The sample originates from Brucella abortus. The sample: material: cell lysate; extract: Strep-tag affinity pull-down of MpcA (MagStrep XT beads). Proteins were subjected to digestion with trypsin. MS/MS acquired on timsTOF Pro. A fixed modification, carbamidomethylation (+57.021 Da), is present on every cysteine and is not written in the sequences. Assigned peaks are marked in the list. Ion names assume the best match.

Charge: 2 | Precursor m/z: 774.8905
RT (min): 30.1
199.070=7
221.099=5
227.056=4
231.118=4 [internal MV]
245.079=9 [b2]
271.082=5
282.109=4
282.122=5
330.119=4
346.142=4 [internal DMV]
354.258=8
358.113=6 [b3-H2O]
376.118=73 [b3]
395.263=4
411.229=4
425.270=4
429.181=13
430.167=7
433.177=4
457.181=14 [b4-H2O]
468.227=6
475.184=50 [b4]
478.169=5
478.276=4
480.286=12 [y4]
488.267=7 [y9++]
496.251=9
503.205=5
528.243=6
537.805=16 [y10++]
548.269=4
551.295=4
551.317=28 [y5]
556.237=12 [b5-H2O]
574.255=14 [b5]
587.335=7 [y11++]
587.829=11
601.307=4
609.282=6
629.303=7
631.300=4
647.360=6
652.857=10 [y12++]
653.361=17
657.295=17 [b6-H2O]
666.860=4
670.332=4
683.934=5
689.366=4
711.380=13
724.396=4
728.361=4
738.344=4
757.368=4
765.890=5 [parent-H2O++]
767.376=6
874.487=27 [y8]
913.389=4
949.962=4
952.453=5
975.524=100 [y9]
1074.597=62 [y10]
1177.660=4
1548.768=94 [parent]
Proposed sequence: EDMVVTVSHAGYIK (99%)
Modified residues: none; Formula: C68H109N17O22S; Calculated monoisotopic mass: 1547.7654 Da; Precursor error: +0.7 ppm; Matched intensity: 70%; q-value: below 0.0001; Protein match: DNA gyrase subunit A (gyrA, Q57D40); Protein positions: 532-545; Species: Brucella abortus; Observed mass: 1547.766 Da; Order taken from the database: E1-D2, V7-H9, G11-K14